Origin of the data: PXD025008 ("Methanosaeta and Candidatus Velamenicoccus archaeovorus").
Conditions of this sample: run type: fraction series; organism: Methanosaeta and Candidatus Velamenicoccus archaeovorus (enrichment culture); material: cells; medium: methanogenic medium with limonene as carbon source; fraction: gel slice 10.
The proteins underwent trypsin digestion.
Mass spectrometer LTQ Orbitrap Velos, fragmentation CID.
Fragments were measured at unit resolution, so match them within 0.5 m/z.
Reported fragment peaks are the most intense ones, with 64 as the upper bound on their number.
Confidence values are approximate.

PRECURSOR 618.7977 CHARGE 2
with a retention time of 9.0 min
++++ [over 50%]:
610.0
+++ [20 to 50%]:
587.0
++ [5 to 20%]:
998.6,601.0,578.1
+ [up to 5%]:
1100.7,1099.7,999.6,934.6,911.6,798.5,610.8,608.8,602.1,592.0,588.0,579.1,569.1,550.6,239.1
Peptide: HTSLSM(+15.99)ATTGSK
Match probability: 90%
Modifications: oxidation on M6
Error: -0.6 ppm
Explained intensity: 65%
Cleavages seen: 3 of 11
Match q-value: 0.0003
Peak labels:
b(2) 239.1
p-H2O^2 610.0
y(8) 798.5
y(10) 998.6
y(10) iso1 999.6
y(11) 1099.7
y(11) iso1 1100.7